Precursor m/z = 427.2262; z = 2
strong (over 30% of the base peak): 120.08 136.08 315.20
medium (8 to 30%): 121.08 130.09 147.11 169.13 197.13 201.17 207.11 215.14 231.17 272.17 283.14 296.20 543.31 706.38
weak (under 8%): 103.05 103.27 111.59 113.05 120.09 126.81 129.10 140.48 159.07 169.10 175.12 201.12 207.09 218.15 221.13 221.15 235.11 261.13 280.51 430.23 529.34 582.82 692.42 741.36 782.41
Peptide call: FYIDPAK
Probability correct: 0.99
Close rivals: none close
Error: -0.4 ppm
Matched intensity: 58%
Backbone bonds with an ion: 6 of 6
Organism: Physcomitrium patens
Stretches of unproven order: none
Identified fragments: 120.08 F immonium, 129.10 y1-H2O, 130.09 y1-NH3, 136.08 Y immonium, 147.11 y1, 169.10 PA internal, 201.12 y2-NH3, 218.15 y2, 283.14 a2, 315.20 y3, 430.23 y4, 543.31 y5, 706.38 y6

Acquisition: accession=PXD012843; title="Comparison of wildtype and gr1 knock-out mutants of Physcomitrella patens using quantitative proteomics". Sample: Physcomitrium patens. Experimental condition: material: protonema; treatment: high light; time: 1 h; mixed genotypes: wild type background (plastid roGFP2 sensor line) and gr1 knockout. Digested with trypsin. Instrument and fragmentation method: Q Exactive, HCD.